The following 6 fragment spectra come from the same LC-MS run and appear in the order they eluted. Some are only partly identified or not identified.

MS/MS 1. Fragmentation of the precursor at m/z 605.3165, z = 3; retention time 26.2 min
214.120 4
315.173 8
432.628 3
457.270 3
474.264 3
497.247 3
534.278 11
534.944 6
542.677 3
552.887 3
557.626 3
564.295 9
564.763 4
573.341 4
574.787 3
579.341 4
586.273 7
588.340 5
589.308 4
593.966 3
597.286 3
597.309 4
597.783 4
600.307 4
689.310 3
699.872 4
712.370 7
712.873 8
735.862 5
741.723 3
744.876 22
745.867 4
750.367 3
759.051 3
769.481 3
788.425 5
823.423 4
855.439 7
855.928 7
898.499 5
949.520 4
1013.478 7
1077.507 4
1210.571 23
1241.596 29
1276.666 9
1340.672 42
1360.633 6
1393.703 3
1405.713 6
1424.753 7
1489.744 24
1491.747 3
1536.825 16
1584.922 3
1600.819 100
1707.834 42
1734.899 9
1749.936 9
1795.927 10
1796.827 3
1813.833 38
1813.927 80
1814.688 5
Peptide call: NVIFVIDKSGSM[Oxidation]M[Oxidation]GRK
Match probability: 0.85
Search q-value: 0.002 | Source protein: Inter-alpha-trypsin inhibitor heavy chain H4 (ITIH4, Q3T052)
Matched peaks:
1013.48,y9
564.76,y10²⁺
1241.60,y11
1340.67,y12
1600.82,y14
534.28,y14³⁺
214.12,b2
474.26,b4
573.34,b5
1276.67,y12-CH4SO
735.86,y13-NH3²⁺
1536.83,y14-CH4SO
1813.93,prec

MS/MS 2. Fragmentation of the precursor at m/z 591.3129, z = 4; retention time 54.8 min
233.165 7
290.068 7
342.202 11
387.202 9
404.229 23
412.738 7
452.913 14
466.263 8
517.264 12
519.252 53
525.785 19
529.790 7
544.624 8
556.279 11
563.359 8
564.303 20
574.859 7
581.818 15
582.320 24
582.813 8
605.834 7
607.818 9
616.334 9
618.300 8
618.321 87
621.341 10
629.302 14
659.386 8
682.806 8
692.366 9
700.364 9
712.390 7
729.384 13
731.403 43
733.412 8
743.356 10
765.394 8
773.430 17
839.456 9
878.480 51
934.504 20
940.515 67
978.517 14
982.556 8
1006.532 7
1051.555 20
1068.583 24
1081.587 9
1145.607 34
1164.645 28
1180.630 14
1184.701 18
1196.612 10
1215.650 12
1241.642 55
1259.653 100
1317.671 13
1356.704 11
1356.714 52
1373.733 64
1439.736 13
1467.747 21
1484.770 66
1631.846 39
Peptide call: WKRPTELFSNPQFIVDGATR
Match probability: 0.90
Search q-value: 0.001 | Source protein: Calpain-1 catalytic subunit (CAPN1, Q27970)
Matched peaks:
404.23,y4
519.25,y5
618.32,y6
731.40,y7
878.48,y8
1006.53,y9
529.79,b8²⁺
1145.61,b9
1259.65,b10
1356.70,b11
452.91,b11³⁺
1484.77,b12
1631.85,b13
544.62,b13³⁺
582.32,b14³⁺
387.20,y4-NH3
564.30,b9-H2O²⁺
1241.64,b10-H2O
1467.75,b12-NH3
700.36,internal PQFIVD

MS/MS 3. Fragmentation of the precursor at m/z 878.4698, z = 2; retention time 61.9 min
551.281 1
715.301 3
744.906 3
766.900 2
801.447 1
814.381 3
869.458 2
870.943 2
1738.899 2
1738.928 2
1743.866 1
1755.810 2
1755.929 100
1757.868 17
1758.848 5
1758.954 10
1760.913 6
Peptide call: DSFDHLVGGIPVTLSAK
Match probability: 0.60
Matched peaks:
715.30,b6
814.38,b7
869.46,prec-H2O²⁺
1755.93,prec

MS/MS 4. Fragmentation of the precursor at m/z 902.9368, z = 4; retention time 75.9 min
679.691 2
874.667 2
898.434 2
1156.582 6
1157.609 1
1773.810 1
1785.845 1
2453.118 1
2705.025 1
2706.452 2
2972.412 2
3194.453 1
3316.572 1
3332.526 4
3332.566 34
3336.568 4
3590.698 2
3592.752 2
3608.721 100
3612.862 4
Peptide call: IYPTYHTAFDTFDYVDKFLDPGFSSHQAVAR
Match probability: 0.60
Matched peaks:
1156.58,y11
679.69,y18³⁺
3332.57,y29
874.67,y30⁴⁺
2453.12,b20
898.43,prec-H2O⁴⁺
3608.72,prec

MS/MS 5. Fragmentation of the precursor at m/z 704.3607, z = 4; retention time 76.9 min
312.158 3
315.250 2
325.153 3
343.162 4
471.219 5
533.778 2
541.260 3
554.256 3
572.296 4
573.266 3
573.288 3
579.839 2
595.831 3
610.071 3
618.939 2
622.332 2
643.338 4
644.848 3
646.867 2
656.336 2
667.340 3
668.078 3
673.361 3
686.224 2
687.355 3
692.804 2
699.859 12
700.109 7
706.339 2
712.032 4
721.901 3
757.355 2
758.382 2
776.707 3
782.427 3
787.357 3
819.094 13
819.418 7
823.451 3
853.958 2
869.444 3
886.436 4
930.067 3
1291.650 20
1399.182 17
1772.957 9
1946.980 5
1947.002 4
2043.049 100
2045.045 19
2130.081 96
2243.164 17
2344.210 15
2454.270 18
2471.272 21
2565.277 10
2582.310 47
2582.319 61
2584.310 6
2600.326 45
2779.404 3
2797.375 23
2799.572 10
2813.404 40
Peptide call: DVQQTLSPGDELYKIIQQWPHYR
Match probability: 0.90
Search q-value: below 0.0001 | Source protein: Peptidoglycan recognition protein 1 (PGLYRP1, Q8SPP7)
Matched peaks:
572.30,y4
758.38,y5
886.44,y6
2043.05,y16
2130.08,y17
2344.21,y19
2600.33,y21
343.16,b3
471.22,b4
869.44,b8
2243.16,b19
2454.27,y20-H2O
2582.32,y21-H2O
1291.65,y21-H2O²⁺
325.15,b3-H2O
554.26,b5-H2O
667.34,b6-H2O
699.86,prec-H2O⁴⁺
700.11,prec-NH3⁴⁺

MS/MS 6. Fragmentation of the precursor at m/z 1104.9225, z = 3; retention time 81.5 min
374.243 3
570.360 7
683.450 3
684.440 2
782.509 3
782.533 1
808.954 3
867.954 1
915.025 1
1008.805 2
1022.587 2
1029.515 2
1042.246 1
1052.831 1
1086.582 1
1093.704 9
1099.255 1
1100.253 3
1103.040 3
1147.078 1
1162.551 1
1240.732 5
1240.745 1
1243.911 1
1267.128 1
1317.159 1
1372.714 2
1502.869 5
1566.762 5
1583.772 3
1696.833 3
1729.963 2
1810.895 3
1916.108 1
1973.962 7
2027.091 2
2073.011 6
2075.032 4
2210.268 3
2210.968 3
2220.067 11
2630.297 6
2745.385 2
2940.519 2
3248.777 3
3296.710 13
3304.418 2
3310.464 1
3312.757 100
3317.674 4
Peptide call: HSDIGPFSVESLQSVINYVM[Oxidation]PTIVLPVINK
Match probability: 0.90
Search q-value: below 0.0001 | Source protein: Bactericidal permeability-increasing protein (BPI, P17453)
Matched peaks:
374.24,y3
570.36,y5
683.45,y6
782.51,y7
1093.70,y10
1240.73,y11
1502.87,y13
808.95,y14²⁺
1729.96,y15
915.03,y16²⁺
1916.11,y17
1022.59,y18²⁺
1583.77,b15
1696.83,b16
1810.90,b17
1973.96,b18
2073.01,b19
2220.07,b20
2630.30,b24
2027.09,y18-NH3
1566.76,b15-NH3
1099.26,prec-NH3³⁺
3312.76,prec

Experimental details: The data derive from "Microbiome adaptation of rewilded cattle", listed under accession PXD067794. Organism of origin: Bos taurus. The study examines the gut microbiome of a herd of rewilded cattle foraging on forest plants, grasses and seaweeds, using metagenomics, metaproteomics and plant DNA sequencing. Faecal samples from one collection period were analysed by metaproteomics to see which forages are digested and how microbial functions look. Experimental condition: material: feces; setting: rewilded free-ranging herd, forest and coastal foraging; extract: microbial cell protein, in-gel tryptic digest. Peptides were generated by digestion with trypsin. Spectra were acquired on timsTOF Pro.